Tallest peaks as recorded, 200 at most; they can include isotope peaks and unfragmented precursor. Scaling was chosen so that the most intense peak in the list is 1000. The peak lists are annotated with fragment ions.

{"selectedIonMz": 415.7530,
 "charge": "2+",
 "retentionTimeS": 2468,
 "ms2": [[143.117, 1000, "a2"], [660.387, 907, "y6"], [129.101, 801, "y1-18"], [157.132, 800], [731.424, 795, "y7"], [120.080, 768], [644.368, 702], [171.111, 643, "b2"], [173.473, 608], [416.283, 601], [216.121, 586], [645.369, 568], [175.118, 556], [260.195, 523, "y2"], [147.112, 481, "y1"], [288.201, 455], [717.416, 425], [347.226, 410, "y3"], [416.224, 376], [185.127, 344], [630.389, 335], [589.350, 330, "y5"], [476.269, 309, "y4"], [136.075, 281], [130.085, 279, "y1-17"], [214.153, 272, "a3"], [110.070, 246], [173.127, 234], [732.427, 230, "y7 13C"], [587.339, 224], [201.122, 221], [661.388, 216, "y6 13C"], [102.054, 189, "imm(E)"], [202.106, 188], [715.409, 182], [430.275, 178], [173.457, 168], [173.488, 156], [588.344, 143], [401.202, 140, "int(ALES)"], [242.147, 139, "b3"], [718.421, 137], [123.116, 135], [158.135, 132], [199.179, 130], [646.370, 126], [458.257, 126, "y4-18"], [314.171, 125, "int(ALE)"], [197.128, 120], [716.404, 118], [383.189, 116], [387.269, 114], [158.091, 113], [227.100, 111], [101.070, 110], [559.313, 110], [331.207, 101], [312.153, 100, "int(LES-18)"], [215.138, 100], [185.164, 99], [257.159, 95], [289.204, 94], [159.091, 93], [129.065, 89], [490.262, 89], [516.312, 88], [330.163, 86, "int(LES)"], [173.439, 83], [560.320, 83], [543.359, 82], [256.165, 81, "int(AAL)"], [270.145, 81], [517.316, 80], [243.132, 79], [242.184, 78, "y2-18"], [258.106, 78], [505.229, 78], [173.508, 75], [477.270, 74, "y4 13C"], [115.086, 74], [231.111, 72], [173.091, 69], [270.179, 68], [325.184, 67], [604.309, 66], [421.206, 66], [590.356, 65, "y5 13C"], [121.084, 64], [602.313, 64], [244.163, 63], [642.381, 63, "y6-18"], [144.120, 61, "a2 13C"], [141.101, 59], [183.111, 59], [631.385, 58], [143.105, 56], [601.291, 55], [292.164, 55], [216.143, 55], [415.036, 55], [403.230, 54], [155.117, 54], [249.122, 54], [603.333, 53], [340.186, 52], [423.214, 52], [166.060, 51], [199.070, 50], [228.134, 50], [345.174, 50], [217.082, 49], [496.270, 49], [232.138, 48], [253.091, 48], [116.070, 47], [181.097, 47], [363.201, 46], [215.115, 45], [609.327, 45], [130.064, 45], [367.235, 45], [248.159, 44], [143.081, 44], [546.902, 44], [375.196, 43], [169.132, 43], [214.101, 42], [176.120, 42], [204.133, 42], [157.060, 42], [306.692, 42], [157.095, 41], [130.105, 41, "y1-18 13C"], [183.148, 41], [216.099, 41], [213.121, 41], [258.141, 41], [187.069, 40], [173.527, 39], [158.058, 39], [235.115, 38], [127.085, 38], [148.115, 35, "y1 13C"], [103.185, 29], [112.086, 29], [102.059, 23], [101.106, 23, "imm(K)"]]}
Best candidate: VAALESLK (prob. 0.99)
Modified residues: none | Molecular formula: C37H67N9O12 | Monoisotopic mass: 829.4909 Da | Mass error: +0.6 ppm | Explained intensity: 36% | Cleavages seen: 7 of 7 | Protein match: Unconventional myosin-Id (ROHU_031326, A0A498LMR6) | Protein positions: 758-765 | Species: Labeo rohita | Measured neutral mass: 829.491 Da
Another precursor seems to contribute: ISSLVVGR/2 at m/z 415.76, with y1 175.118, b2 201.122, y2 232.138, y3 331.207, y4 430.275, y5 543.359, y6 630.389, y7 717.416

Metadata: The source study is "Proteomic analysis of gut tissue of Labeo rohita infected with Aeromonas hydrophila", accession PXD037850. Origin (species): Labeo rohita. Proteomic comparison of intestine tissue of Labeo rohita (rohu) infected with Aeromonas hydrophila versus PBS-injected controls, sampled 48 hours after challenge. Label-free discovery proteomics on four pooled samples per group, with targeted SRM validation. The sample: material: intestine tissue; treatment: vehicle (PBS injection); time: 48 hours post infection. Proteolytic enzyme: trypsin. The measurements used Orbitrap Fusion as the mass spectrometer and HCD for fragmentation.